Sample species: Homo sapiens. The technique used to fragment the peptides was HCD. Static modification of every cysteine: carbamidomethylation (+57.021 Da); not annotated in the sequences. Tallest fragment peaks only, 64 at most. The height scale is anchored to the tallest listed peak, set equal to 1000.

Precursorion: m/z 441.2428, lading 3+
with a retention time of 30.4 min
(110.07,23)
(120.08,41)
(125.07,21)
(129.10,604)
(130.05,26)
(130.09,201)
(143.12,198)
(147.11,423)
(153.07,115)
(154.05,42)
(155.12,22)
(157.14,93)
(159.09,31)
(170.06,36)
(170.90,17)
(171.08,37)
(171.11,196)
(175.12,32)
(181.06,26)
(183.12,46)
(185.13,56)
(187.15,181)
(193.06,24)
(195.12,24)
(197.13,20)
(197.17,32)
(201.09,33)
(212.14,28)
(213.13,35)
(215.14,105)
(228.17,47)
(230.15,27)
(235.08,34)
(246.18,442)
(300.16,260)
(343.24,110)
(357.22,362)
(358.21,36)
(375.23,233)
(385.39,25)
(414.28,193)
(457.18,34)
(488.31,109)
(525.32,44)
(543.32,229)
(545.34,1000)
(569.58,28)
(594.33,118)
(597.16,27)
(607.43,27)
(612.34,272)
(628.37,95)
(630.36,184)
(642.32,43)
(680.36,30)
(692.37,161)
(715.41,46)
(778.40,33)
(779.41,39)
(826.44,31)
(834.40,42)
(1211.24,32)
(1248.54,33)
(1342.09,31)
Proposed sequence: KTLAESM[Oxidation]GIEVK
Confidence: almost certain, 99%
Other contenders: nothing close
Modifications: oxidation on M7
Elemental formula: C56H100N14O20S
Monoisotopic mass: 1320.6959 Da
Precursor error: +8.1 ppm
Backbone bonds with an ion: 10 of 11
Protein's organism: Homo sapiens
Measured neutral mass: 1320.707 Da
Assignments: 545.34 -> y5, 129.10 -> y1-18, 246.18 -> y2, 147.11 -> y1, 357.22 -> y3-18, 612.34 -> b6-18, 300.16 -> int(GIE), 375.23 -> y3, 543.32 -> b5, 130.09 -> y1-17, 143.12 -> int(GI-28), 171.11 -> int(GI), 414.28 -> b4, 630.36 -> b6, 187.15 -> int(TL-28), 692.37 -> y6, 343.24 -> b3, 488.31 -> y4, 215.14 -> int(TL), 628.37 -> y6-64, 157.14 -> int(LA-28), 185.13 -> int(LA), 228.17 -> y2-18, 779.41 -> y7, 213.13 -> b2-17, 235.08 -> int(SM[Oxidation]), 201.09 -> int(AE), 212.14 -> b2-18, 230.15 -> b2, 197.13 -> int(TL-18)